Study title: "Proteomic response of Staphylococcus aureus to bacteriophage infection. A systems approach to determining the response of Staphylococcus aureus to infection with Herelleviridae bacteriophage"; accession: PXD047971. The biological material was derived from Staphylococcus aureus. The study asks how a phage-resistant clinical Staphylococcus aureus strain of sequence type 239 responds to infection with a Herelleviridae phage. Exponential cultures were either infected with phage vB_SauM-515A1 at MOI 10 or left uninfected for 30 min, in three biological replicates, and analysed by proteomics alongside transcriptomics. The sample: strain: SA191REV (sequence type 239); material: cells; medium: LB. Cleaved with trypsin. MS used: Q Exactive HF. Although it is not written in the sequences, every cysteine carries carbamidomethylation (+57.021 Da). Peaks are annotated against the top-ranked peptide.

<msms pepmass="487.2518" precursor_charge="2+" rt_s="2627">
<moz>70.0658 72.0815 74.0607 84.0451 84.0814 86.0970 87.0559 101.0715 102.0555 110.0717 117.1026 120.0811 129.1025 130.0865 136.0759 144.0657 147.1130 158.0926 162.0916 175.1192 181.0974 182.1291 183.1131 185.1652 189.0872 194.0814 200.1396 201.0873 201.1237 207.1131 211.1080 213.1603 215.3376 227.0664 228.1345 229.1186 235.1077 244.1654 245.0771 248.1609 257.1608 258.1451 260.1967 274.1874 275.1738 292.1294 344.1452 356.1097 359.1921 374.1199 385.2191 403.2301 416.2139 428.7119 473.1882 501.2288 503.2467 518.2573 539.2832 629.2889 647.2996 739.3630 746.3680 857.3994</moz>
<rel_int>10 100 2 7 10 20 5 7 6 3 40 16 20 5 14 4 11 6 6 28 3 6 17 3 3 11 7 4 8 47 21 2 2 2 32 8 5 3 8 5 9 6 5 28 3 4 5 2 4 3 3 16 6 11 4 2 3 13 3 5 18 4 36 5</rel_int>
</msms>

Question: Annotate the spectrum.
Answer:
  72.0815 immonium V
  84.0451 immonium E-H2O
  101.0715 immonium Q
  102.0555 immonium E
  158.0926 y1-NH3+
  175.1192 y1+
  200.1396 a2+
  201.1237 int VE-CO
  211.1080 b2-NH3+
  227.0664 int ED-H2O
  228.1345 b2+
  229.1186 int VE
  245.0771 int ED
  257.1608 y2-NH3+
  274.1874 y2+
  344.1452 int VED
  356.1097 int EDE-H2O
  374.1199 int EDE
  385.2191 y3-H2O+
  403.2301 y3+
  428.7119 y7-H2O++
  473.1882 int VEDE
  501.2288 y4-NH3+
  518.2573 y4+
  629.2889 y5-H2O+
  647.2996 y5+
  746.3680 y6+
  857.3994 y7-NH3+

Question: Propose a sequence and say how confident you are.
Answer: {"VQVEDEVR": "99%"}

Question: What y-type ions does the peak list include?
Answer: y1, y2, y3, y4, y5 and y6.